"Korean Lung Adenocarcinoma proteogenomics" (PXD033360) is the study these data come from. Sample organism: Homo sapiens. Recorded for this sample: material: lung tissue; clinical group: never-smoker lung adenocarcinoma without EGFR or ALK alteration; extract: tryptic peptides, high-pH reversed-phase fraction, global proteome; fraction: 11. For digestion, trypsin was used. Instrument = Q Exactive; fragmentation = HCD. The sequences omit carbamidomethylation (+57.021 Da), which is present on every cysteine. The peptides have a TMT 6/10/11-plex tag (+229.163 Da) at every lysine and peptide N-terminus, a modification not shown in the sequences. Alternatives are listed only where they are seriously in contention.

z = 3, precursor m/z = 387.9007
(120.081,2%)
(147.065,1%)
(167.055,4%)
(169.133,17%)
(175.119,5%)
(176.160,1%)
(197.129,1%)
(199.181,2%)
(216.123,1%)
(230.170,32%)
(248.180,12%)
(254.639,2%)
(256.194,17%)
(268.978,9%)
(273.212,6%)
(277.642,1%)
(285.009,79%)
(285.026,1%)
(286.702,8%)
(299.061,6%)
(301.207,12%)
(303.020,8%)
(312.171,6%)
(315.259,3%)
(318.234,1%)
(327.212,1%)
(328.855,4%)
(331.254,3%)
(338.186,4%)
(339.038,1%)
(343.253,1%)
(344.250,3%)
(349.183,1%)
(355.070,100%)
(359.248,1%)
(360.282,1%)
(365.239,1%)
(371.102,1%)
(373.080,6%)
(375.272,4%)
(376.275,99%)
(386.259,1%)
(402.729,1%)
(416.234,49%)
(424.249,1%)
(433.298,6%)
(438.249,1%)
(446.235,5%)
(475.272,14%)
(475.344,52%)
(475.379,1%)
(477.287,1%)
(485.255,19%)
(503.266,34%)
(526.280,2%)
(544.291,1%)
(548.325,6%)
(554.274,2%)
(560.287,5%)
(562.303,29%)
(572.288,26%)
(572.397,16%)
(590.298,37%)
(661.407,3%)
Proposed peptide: ADSSPVK
Estimated probability: 95%
Modifications: only the fixed ones
Formula: C45[13C]8H90N10[15N]2O16
Monoisotopic mass: 1160.6807 Da
Mass error: -0.4 ppm
Measured neutral mass: 1160.680 Da
Fragment matches: 169.133 = internal PV-CO, 197.129 = internal PV, 230.170 = whole tag, 273.212 = a1, 286.702 = y3++, 301.207 = b1, 359.248 = y1-NH3, 376.275 = y1, 416.234 = b2, 475.272 = a3, 475.344 = y2, 485.255 = b3-H2O, 503.266 = b3, 562.303 = a4, 572.288 = b4-H2O, 572.397 = y3, 590.298 = b4